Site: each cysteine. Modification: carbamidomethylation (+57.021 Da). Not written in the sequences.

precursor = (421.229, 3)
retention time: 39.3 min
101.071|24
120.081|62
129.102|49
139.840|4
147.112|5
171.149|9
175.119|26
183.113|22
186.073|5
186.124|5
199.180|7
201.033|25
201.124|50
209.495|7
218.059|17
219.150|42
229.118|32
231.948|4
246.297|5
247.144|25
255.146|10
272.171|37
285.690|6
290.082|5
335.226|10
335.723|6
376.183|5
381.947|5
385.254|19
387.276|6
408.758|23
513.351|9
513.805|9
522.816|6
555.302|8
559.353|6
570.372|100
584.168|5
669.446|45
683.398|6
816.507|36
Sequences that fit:
1. GCEVFVGKIPR	0.99
PTMs: only the fixed ones; Elemental formula: C56H92N16O15S; Theoretical neutral mass: 1260.6649 Da; Share of listed intensity explained: 73%; Bond coverage: 8 of 10; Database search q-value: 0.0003; Measured neutral mass: 1260.665 Da; Residues whose order the peaks leave open: G1-C2, E3-V4
Peak labels: 570.372 [y5] | 120.081 [imm(F)] | 201.124 [internal-EV-CO] | 669.446 [y6] | 219.150 [internal-VF-CO] | 272.171 [y2] | 816.507 [y7] | 229.118 [internal-EV] | 175.119 [y1] | 247.144 [internal-VF] | 408.758 [y7 2+] | 385.254 [y3] | 218.059 [b2] | 335.226 [y6 2+] | 255.146 [y2-NH3] | 513.351 [y4] | 513.805 [y9-H2O 2+] | 285.690 [y5 2+] | 522.816 [y9 2+] | 186.124 [internal-GK] | 290.082 [internal-CE]

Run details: The sample material stems from Homo sapiens. Recorded for this sample: run type: fraction series; material: kidney cortex biopsy, pooled; fraction: gel slice 11. Proteins were digested with trypsin. Instrument of acquisition: Q Exactive HF.